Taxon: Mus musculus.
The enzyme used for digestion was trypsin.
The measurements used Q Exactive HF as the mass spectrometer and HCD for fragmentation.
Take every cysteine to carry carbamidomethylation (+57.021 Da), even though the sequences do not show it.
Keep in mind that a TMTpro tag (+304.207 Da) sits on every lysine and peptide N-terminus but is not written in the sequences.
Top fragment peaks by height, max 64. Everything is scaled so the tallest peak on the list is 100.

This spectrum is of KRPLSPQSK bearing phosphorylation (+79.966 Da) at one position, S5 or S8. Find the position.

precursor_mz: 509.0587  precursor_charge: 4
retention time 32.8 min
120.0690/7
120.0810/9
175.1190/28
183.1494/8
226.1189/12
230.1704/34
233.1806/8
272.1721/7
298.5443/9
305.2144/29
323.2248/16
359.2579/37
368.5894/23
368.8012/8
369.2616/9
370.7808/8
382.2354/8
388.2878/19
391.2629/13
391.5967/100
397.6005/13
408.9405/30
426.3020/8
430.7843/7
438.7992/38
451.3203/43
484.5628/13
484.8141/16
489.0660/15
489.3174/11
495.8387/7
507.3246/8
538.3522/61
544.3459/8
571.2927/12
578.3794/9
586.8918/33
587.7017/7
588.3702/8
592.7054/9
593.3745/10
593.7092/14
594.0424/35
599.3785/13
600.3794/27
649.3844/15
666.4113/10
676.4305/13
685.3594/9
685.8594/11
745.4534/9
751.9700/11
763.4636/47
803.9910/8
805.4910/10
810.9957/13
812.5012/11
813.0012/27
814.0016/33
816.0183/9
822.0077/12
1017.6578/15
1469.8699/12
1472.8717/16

The residue carrying it is S5: KRPLS[Phospho]PQSK. ion(s): y2 at 538.3522, y3 at 666.4113 and y4 at 763.4636 | fits: S5 | does not fit: S8.

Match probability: 0.99
Annotation:
- b2³⁺, 298.5443
- tag ion, 305.2144
- b4³⁺, 368.5894
- b1²⁺, 369.2616
- y4²⁺, 382.2354
- b2-NH3²⁺, 438.7992
- y1, 451.3203
- precursor-H3PO4⁴⁺, 484.5628
- precursor-H3PO4⁴⁺ M+1, 484.8141
- b3²⁺, 495.8387
- y2, 538.3522
- b5-H3PO4²⁺, 586.8918
- y3-NH3, 649.3844
- y3, 666.4113
- y4-H2O, 745.4534
- y4, 763.4636